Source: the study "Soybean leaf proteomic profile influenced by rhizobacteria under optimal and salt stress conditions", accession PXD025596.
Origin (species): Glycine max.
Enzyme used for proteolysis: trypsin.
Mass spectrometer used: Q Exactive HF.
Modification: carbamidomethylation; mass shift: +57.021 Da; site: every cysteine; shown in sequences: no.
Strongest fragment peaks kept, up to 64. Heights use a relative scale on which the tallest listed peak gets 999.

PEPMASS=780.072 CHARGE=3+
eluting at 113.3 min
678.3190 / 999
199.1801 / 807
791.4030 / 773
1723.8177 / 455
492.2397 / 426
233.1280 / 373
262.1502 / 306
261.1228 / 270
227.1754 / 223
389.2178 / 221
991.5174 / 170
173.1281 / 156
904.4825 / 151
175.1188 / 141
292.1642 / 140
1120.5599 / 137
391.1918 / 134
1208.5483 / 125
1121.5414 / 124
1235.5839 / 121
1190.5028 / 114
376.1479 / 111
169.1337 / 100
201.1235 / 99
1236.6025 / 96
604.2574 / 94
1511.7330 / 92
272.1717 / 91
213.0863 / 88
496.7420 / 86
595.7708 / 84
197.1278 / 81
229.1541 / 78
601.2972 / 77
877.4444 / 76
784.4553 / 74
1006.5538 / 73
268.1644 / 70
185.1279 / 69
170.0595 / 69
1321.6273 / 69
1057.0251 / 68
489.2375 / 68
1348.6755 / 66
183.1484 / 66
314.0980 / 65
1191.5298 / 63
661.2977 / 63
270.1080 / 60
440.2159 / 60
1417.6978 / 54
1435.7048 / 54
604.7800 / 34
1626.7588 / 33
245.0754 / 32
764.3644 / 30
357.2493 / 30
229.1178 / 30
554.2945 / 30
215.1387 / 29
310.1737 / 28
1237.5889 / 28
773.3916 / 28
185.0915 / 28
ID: LIPYKPDYLDESILWTESR
ID confidence: 99%
Other candidates: none close
Mods: none
Molecular formula: C109H164N24O33
Monoisotopic mass: 2337.1893 Da
Bonds covered: 15 of 18
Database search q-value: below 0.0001
Measured neutral mass: 2337.194 Da
Labelled peaks:
678.3190 / 999 = y5
199.1801 / 807 = a2
791.4030 / 773 = y6
1723.8177 / 455 = y14
492.2397 / 426 = y4
233.1280 / 373 = int(PY-CO)
262.1502 / 306 = y2
261.1228 / 270 = int(PY)
227.1754 / 223 = b2
389.2178 / 221 = int(PYK)
991.5174 / 170 = y8
173.1281 / 156 = int(SI-CO)
904.4825 / 151 = y7
175.1188 / 141 = y1
292.1642 / 140 = int(YK)
1120.5599 / 137 = y9
391.1918 / 134 = y3
1208.5483 / 125 = unknown
1121.5414 / 124 = unknown
1235.5839 / 121 = y10
1190.5028 / 114 = unknown
376.1479 / 111 = int(PDY)
169.1337 / 100 = unknown
201.1235 / 99 = int(SI)
1236.6025 / 96 = unknown
604.2574 / 94 = int(PDYLD)
1511.7330 / 92 = y12
272.1717 / 91 = unknown
213.0863 / 88 = int(PD)
496.7420 / 86 = unknown
595.7708 / 84 = unknown
197.1278 / 81 = unknown
229.1541 / 78 = unknown
601.2972 / 77 = int(PYKPD)
877.4444 / 76 = unknown
784.4553 / 74 = unknown
1006.5538 / 73 = unknown
268.1644 / 70 = unknown
185.1279 / 69 = unknown
170.0595 / 69 = unknown
1321.6273 / 69 = unknown
1057.0251 / 68 = unknown
489.2375 / 68 = unknown
1348.6755 / 66 = y11
183.1484 / 66 = unknown
314.0980 / 65 = unknown
1191.5298 / 63 = unknown
661.2977 / 63 = y5-NH3
270.1080 / 60 = unknown
440.2159 / 60 = unknown
1417.6978 / 54 = unknown
1435.7048 / 54 = unknown
604.7800 / 34 = unknown
1626.7588 / 33 = y13
245.0754 / 32 = int(DE)
764.3644 / 30 = int(PYKPDY)
357.2493 / 30 = unknown
229.1178 / 30 = int(LD)
554.2945 / 30 = unknown
215.1387 / 29 = unknown
310.1737 / 28 = unknown
1237.5889 / 28 = unknown
773.3916 / 28 = y6-H2O
185.0915 / 28 = int(PD-CO)